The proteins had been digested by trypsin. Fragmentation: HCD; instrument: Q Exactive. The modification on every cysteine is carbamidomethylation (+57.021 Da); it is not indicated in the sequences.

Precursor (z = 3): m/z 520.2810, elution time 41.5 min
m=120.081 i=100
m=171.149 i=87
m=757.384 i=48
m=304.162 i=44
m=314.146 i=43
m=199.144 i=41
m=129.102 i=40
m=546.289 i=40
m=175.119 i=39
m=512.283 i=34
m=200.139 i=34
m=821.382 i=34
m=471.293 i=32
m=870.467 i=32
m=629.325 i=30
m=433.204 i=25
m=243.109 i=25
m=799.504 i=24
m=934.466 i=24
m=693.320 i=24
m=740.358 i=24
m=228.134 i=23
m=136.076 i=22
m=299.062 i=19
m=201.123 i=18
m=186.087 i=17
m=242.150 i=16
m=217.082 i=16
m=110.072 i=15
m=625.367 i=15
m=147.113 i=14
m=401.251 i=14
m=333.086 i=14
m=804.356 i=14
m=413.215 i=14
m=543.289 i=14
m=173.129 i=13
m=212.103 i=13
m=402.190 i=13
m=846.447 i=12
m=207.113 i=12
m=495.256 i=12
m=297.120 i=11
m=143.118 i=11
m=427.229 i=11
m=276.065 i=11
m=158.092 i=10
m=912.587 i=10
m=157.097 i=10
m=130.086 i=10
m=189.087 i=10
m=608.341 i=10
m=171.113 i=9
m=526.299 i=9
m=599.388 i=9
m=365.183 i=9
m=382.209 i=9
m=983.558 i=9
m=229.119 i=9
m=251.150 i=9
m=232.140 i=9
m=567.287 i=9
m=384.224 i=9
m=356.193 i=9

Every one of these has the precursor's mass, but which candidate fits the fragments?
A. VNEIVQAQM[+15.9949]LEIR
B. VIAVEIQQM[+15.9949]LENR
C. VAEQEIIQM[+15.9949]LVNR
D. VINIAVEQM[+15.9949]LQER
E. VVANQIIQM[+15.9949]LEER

Option: E; peptide: VVANQIIQM[+15.9949]LEER. In terms of matched b and y ions, the counts are 1 for A, 1 for B, 2 for C, 2 for D and 11 for E.

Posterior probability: 0.99
Fragment assignments: {"158.09": "y1-NH3", "171.15": "a2", "175.12": "y1", "199.14": "b2", "304.16": "y2", "314.15": "ANQ internal", "356.19": "NQI internal", "384.22": "b4", "402.19": "y6-H2O(2+)", "413.22": "VANQ internal", "427.23": "ANQI internal", "433.20": "y3", "495.26": "b5-NH3", "512.28": "b5", "546.29": "y4", "608.34": "b6-NH3", "625.37": "b6", "629.33": "y5-CH4SO", "693.32": "y5", "757.38": "y6-CH4SO", "804.36": "y6-NH3", "821.38": "y6", "870.47": "y7-CH4SO", "934.47": "y7", "983.56": "y8-CH4SO"}